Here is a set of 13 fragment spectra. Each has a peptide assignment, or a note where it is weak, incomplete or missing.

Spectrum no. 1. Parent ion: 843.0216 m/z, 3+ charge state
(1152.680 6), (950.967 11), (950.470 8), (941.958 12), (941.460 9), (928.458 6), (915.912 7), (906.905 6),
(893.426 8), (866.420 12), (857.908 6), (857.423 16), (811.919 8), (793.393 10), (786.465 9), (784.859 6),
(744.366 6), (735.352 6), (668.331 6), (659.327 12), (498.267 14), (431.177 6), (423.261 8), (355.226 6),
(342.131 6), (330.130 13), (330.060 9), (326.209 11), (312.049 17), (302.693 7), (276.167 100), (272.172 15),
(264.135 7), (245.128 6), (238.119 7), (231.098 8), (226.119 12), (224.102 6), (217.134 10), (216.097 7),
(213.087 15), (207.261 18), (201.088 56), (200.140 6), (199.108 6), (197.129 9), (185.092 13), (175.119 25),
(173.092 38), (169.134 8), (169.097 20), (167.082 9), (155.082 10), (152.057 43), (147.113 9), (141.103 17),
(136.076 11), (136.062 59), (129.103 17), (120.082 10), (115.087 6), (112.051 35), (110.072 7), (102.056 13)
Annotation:
102.056	immonium E
120.082	immonium F
173.092	a2
175.119	y1
201.088	b2
276.167	y2
330.130	b3
431.177	b4
659.327	y12-18^2+
668.331	y12^2+
Assignment: AEETPAPFT[Phospho]S[Phospho]PSETRSSTVDTR picked at isotope +1 (unlikely, 15%); alternatively AEETPAPFTS[Phospho]PS[Phospho]ETRSSTVDTR picked at isotope +1 (unlikely, 10%); alternatively AEETPAPFTS[Phospho]PSETRSS[Phospho]TVDTR picked at isotope +1 (unlikely, 10%); alternatively AEETPAPFTS[Phospho]PSETRS[Phospho]STVDTR picked at isotope +1 (unlikely, 5%)

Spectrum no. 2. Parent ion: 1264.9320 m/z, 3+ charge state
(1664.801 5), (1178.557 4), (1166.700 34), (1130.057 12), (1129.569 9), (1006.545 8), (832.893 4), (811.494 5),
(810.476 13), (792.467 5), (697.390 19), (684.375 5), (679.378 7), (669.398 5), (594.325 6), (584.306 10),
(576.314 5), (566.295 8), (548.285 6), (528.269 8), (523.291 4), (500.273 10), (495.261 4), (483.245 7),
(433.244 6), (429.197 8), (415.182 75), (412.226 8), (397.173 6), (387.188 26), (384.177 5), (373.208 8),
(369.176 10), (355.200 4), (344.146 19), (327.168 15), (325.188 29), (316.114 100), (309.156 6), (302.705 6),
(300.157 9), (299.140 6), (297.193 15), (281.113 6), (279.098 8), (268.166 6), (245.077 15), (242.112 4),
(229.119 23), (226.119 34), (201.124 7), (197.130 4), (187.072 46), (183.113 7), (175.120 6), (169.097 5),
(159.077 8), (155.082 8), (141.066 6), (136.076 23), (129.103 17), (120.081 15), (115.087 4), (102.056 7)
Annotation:
102.056	immonium E
129.103	y1-18
159.077	a2
187.072	b2
226.119	internal PGA
268.166	internal IPG
309.156	internal PQT-18
316.114	b3
325.188	internal PGAV
327.168	internal PQT
344.146	internal DEV
373.208	internal STAL
387.188	a4
397.173	b4-18
415.182	b4
433.244	y4
500.273	a5
523.291	internal PQTPV
528.269	b5
594.325	internal PQTPVA
684.375	y7-98
1178.557	y22-98^2+
Assignment: ADEVIPGAVSTALLPQTPVAPESES[Phospho]EPSRPAT[Phospho]ATNK picked at isotope +2 (unlikely, 15%); alternatively ADEVIPGAVSTALLPQTPVAPESESEPS[Phospho]RPAT[Phospho]ATNK picked at isotope +2 (unlikely, 10%); alternatively ADEVIPGAVSTALLPQTPVAPES[Phospho]ESEPSRPAT[Phospho]ATNK picked at isotope +2 (unlikely, 5%); alternatively ADEVIPGAVSTALLPQTPVAPESES[Phospho]EPS[Phospho]RPATATNK picked at isotope +2 (unlikely, 5%)

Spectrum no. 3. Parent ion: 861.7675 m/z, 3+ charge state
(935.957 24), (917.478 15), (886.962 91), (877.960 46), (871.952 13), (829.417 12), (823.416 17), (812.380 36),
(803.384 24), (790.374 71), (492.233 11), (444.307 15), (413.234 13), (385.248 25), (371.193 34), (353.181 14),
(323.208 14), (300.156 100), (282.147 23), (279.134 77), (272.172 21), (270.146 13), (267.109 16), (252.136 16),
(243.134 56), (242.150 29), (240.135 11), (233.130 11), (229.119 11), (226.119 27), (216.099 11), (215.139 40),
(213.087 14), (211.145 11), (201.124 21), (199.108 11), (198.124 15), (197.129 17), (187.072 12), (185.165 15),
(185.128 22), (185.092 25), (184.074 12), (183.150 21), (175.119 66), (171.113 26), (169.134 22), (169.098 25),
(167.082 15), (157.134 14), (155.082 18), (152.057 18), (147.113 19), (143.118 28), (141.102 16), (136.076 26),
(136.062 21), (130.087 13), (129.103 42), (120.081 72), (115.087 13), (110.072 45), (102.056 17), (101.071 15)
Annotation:
102.056	immonium E
129.103	y1-18
130.087	y1-17
147.113	y1
215.139	a2
242.150	internal GIA
243.134	b2
282.147	b3-18
300.156	b3
371.193	internal EGIA
886.962	y19-98^2+
917.478	y10-98
935.957	y19^2+
Assignment: IEGIAIDPPSSSSSLLS[Phospho]SSRLGSGGK picked at isotope +1 (unlikely, 25%); alternatively IEGIAIDPPSSSSSLLSSSRLGS[Phospho]GGK picked at isotope +1 (unlikely, 15%); alternatively IEGIAIDPPSSSSSLLSS[Phospho]SRLGSGGK picked at isotope +1 (unlikely, 10%); alternatively IEGIAIDPPSSSSSLLSSS[Phospho]RLGSGGK picked at isotope +1 (unlikely, 10%)

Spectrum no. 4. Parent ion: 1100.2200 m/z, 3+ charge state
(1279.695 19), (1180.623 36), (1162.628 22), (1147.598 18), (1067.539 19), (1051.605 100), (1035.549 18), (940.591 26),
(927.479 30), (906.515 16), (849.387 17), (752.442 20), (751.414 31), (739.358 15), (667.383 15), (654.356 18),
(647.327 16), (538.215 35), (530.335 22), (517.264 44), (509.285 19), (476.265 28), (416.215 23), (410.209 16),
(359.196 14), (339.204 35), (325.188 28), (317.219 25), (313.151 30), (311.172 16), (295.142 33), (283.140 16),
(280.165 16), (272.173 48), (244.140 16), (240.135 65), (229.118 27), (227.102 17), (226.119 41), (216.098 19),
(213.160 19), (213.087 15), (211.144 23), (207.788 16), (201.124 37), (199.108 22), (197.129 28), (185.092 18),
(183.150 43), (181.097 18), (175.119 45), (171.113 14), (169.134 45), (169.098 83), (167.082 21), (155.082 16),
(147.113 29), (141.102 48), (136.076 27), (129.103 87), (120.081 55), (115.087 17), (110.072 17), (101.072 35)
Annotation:
101.072	immonium Q
120.081	immonium F
129.103	y1-18
141.102	a2
147.113	y1
169.098	b2
240.135	b3
325.188	internal NLP
339.204	internal PLQ
359.196	y3
416.215	y4
517.264	y5
667.383	internal PLQTNL
906.515	b9
927.479	y9
1067.539	y11-98
1147.598	y22-98^2+
1180.623	y12-98
1279.695	y13-98
Assignment: APAPLQTNLPEPSFEAEKVLS[Phospho]APALETGPDK picked at isotope +1 (probable, 90%)

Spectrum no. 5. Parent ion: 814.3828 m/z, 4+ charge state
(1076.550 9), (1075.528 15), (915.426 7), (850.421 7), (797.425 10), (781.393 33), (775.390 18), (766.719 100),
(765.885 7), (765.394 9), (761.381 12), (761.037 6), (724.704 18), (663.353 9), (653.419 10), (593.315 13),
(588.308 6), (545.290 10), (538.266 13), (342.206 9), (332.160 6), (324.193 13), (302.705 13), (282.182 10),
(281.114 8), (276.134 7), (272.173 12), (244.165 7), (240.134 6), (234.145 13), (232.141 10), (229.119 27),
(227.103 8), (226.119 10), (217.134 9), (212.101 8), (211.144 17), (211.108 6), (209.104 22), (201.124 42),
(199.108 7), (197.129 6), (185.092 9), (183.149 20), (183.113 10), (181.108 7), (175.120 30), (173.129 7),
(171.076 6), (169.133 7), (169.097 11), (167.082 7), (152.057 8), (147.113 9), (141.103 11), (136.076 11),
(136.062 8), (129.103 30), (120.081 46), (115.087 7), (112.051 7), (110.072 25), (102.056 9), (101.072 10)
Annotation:
101.072	a1
102.056	immonium E
110.072	immonium H
175.120	y1
212.101	b2-18
272.173	y2
538.266	y9^2+
593.315	y5
850.421	y7
1075.528	y9
Assignment: QTTSTSDENAKLDS[Phospho]PEIPIAPQQEPHSPR picked at isotope +1 (unlikely, 25%); alternatively QT[Phospho]TSTSDENAKLDSPEIPIAPQQEPHSPR picked at isotope +1 (unlikely, 10%); alternatively QTTS[Phospho]TSDENAKLDSPEIPIAPQQEPHSPR picked at isotope +1 (unlikely, 10%); alternatively QTTSTS[Phospho]DENAKLDSPEIPIAPQQEPHSPR picked at isotope +1 (unlikely, 5%)

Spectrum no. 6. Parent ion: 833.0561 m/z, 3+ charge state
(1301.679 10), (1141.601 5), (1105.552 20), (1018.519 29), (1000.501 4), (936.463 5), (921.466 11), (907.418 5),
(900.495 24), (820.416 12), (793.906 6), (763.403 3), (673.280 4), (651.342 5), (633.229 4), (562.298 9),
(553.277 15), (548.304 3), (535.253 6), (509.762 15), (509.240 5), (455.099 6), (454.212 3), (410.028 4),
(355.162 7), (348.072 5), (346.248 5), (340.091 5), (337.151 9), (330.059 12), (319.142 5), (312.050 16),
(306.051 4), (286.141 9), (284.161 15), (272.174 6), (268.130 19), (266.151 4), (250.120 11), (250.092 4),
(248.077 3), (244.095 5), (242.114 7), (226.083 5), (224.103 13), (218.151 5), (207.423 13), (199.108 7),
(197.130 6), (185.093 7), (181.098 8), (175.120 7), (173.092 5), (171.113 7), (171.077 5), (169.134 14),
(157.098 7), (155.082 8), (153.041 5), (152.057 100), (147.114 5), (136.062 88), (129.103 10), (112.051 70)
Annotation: none
Assignment: not identified

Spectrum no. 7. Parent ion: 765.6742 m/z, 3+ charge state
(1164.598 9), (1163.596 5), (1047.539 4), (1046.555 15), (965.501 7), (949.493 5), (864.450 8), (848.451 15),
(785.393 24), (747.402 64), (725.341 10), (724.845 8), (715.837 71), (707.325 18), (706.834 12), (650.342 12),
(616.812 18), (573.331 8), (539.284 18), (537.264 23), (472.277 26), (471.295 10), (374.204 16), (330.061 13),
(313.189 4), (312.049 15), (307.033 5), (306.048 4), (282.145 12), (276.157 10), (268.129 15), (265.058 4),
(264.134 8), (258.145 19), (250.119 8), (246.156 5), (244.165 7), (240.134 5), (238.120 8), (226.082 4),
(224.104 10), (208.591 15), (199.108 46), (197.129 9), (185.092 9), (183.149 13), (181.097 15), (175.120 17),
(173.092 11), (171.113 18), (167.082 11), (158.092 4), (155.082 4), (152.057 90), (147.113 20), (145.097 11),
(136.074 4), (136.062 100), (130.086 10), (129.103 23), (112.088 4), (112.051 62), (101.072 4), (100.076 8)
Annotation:
112.088	immonium R-17
145.097	a2
155.082	b2-18
158.092	y1-17
173.092	b2
175.120	y1
374.204	y7^2+
537.264	y5
650.342	y6
747.402	y7
785.393	b8-98
848.451	y8
949.493	y9
1046.555	y10
Assignment: ATNTGRTT[Phospho]PST[Phospho]PTTPLSSTSR picked at isotope +1 (possible, 40%); alternatively ATNTGRTT[Phospho]PS[Phospho]TPTTPLSSTSR picked at isotope +1 (unlikely, 15%); alternatively ATNT[Phospho]GRTTPST[Phospho]PTTPLSSTSR picked at isotope +1 (unlikely, 10%); alternatively ATNTGRT[Phospho]TPST[Phospho]PTTPLSSTSR picked at isotope +1 (unlikely, 10%)

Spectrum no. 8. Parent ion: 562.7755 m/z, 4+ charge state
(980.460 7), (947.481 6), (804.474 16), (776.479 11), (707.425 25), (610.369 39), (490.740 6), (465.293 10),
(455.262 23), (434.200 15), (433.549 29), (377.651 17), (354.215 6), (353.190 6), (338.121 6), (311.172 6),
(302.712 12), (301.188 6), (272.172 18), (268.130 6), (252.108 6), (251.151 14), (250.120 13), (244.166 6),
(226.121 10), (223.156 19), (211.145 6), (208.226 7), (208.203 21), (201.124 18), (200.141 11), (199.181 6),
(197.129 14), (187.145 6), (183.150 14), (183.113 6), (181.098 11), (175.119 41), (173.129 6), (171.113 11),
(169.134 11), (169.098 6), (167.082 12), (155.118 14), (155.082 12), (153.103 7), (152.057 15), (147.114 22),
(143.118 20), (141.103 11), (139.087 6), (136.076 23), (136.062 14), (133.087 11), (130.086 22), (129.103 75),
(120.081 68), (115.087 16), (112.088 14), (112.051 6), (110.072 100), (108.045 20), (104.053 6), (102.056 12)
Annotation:
104.053	immonium M
110.072	immonium H
112.088	immonium R-17
175.119	y1
272.172	y2
354.215	y6^2+
377.651	b7^2+
490.740	b9^2+
610.369	y5
707.425	y6
804.474	y7
980.460	b9
Assignment: SSHMSSHILPST[Phospho]PPPPQLPR picked at isotope +2 (possible, 55%); alternatively SSHMSSHILPS[Phospho]TPPPPQLPR picked at isotope +2 (unlikely, 35%)

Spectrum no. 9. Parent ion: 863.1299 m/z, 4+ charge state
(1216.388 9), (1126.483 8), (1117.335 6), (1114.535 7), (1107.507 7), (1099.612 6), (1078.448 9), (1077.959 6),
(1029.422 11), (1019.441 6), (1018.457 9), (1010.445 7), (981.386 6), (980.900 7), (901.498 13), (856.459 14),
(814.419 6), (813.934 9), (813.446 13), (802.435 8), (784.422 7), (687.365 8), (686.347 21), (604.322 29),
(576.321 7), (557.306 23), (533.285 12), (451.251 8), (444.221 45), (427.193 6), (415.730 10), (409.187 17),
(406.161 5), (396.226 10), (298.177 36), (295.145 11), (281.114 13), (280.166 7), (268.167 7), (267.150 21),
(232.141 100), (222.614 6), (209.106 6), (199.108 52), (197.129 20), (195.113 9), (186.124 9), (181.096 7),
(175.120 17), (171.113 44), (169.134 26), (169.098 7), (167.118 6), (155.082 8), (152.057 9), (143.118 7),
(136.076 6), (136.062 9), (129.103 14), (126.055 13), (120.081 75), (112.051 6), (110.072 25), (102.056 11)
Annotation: none
Assignment: no confident match

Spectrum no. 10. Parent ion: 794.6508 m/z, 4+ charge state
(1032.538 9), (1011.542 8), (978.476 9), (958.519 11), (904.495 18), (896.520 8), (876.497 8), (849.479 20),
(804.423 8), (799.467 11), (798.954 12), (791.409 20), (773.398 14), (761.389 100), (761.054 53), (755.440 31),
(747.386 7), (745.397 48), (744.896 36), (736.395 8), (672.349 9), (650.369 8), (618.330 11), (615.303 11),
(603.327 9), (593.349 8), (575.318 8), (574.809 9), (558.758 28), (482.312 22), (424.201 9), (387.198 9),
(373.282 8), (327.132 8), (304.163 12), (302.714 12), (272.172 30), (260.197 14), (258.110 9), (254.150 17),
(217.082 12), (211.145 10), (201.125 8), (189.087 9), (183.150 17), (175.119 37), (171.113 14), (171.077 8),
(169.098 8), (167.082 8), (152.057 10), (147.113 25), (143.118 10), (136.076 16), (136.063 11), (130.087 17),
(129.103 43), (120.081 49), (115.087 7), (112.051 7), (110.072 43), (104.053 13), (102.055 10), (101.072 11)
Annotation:
101.072	immonium Q
102.055	immonium E
104.053	immonium M
136.076	immonium Y
175.119	y1
272.172	y2
387.198	b7-18^2+
482.312	y4
593.349	y12-98^2+
603.327	b5
650.369	y13-98^2+
672.349	b6-18
747.386	y14-17^2+
755.440	y15-98^2+
773.398	b7-18
791.409	b7
798.954	y16-98^2+
804.423	y15^2+
849.479	y17-98^2+
876.497	a8
904.495	b8
958.519	y19-98^2+
1032.538	b9
Assignment: RYPSVSTIQESMTSPINPAAARPAS[Phospho]PLPR picked at isotope +1 (probable, 90%)

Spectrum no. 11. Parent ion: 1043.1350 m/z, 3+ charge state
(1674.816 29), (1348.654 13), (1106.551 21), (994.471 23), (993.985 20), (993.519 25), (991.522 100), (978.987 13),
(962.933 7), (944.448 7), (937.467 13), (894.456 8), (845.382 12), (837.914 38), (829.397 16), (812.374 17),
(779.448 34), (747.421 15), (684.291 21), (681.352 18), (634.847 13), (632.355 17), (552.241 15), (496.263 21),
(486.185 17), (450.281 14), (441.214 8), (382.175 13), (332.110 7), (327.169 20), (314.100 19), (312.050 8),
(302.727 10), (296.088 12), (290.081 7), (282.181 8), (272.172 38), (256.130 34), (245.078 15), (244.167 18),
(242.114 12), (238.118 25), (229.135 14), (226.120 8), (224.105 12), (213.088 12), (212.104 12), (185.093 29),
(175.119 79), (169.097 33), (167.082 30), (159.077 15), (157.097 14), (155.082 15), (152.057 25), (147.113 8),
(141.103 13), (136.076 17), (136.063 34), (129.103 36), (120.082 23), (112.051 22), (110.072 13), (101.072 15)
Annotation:
101.072	immonium Q
120.082	immonium F
175.119	y1
224.105	internal PGS-18
238.118	internal ASP-18
242.114	internal PGS
245.078	b2
256.130	internal ASP
282.181	internal PAL
314.100	b3-18
327.169	internal ASPA
332.110	b3
441.214	internal PSAAN
450.281	y3
486.185	b5-18
496.263	y8^2+
779.448	y6
829.397	y15-17^2+
837.914	y15^2+
991.522	y8
1106.551	y9
1348.654	y11
1674.816	y15
Assignment: EDSATTS[Phospho]PGSASPALPSAANQDPDSIEFKR picked at isotope +1 (unlikely, 35%); alternatively EDSATTSPGSAS[Phospho]PALPSAANQDPDSIEFKR picked at isotope +1 (unlikely, 35%); alternatively EDSATT[Phospho]SPGSASPALPSAANQDPDSIEFKR picked at isotope +1 (unlikely, 5%); alternatively EDSATTSPGS[Phospho]ASPALPSAANQDPDSIEFKR picked at isotope +1 (unlikely, 5%)

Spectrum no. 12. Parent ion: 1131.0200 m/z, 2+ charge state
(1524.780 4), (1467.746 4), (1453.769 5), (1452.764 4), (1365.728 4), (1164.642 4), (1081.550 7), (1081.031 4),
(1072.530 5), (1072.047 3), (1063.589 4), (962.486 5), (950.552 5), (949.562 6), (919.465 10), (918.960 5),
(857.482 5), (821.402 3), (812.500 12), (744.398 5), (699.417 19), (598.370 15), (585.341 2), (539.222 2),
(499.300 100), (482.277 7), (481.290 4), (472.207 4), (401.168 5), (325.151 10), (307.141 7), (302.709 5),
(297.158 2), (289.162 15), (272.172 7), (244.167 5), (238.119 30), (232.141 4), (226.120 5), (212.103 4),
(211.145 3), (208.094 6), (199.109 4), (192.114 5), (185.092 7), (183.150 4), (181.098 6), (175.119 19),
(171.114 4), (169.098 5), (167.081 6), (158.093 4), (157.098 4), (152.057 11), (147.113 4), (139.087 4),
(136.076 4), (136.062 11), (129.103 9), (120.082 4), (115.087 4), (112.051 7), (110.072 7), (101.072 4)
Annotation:
110.072	immonium H
157.098	internal SP-28
158.093	y1-17
167.081	b2-98
169.098	internal PA
171.114	internal IG
175.119	y1
181.098	internal PT-18
183.150	internal PI-28
185.092	internal SP
199.109	internal PT
211.145	internal PI
232.141	y2
238.119	b3-98
289.162	y3
325.151	b4-98
401.168	internal SPTD
472.207	internal PTDAS
482.277	y5-17
499.300	y5
598.370	y6
699.417	y7
812.500	y8
918.960	y18^2+
919.465	y18^2+ M+1
949.562	y9
962.486	y19^2+
1063.589	y10
1081.031	parent-98^2+
1164.642	y11
1365.728	y13
1452.764	y14
1453.769	y14 M+1
Assignment: S[Phospho]PASPTDASSNTNHLTVPIGGR picked at isotope +2 (likely, 80%); alternatively SPAS[Phospho]PTDASSNTNHLTVPIGGR picked at isotope +2 (unlikely, 20%)

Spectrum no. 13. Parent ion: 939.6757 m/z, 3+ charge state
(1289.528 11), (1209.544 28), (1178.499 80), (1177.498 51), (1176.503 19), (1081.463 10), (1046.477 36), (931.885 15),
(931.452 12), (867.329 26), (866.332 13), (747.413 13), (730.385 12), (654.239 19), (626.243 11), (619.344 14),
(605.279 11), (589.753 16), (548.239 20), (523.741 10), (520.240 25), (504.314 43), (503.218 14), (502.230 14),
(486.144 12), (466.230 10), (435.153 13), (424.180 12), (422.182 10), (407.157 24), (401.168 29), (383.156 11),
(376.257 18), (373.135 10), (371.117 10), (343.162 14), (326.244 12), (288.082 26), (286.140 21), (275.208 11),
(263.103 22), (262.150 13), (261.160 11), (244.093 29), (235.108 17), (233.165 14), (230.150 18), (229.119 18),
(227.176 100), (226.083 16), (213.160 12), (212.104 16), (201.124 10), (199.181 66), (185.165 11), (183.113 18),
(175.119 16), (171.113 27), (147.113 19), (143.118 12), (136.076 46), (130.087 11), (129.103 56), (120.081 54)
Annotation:
120.081	immonium F
129.103	y1-18
130.087	y1-17
136.076	immonium Y
143.118	a2
147.113	y1
171.113	b2
244.093	internal DGA
275.208	y2
286.140	b3
288.082	internal GDD
376.257	y3
383.156	b4-18
401.168	b4
435.153	internal GDDF
466.230	y9-98^2+
504.314	y5
520.240	a5
523.741	y10-98^2+
548.239	b5
605.279	y11-98^2+
619.344	y6
931.452	y9-98
1046.477	y10-98
1209.544	y11-98
Assignment: LGDDFLGT[Phospho]DDDS[Phospho]VYDS[Phospho]DQDGATKK (confident, 98%)

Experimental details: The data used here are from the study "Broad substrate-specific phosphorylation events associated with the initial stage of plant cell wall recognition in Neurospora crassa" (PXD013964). The origin of the sample is Neurospora crassa. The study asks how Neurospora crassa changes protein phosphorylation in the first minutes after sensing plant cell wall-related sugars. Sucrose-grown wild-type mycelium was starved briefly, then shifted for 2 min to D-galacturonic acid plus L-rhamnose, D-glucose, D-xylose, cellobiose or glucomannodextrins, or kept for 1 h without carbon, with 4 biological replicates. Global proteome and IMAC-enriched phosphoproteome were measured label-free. The proteins were cleaved with trypsin. MS used: Q Exactive.